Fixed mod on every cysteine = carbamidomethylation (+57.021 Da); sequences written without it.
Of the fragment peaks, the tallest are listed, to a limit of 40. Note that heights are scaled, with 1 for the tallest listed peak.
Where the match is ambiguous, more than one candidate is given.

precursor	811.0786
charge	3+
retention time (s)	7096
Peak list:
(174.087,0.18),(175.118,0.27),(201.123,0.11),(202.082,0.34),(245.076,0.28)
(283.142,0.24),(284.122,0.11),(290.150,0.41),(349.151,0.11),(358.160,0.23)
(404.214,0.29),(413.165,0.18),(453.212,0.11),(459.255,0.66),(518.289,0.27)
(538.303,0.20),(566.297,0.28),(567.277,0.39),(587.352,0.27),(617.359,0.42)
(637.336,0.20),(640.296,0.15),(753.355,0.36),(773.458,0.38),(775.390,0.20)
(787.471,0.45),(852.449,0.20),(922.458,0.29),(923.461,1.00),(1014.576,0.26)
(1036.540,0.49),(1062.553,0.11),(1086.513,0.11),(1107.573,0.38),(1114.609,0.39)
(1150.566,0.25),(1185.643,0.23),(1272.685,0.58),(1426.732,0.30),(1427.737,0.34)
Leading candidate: AAFYLAQGPYNQALGLWYAGEK (90%)
PTMs: none; Molecular formula: C116H163N27O31; Error: +5.4 ppm; Measured neutral mass: 2430.214 Da
Matched peaks: QGP internal at 283.142, b3 at 290.150, y4 at 404.214, b4 at 453.212, a5 at 538.303, b5 at 566.297, y5 at 567.277, b6 at 637.336, y6 at 753.355, y8 at 923.461, y9 at 1036.540, y10 at 1107.573

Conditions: Organism(s): Streptococcus mutans serotype C. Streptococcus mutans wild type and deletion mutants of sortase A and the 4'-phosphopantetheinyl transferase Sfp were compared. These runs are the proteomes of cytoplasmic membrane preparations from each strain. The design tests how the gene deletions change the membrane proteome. Cleavage enzyme: trypsin. MS instrument: Q Exactive HF.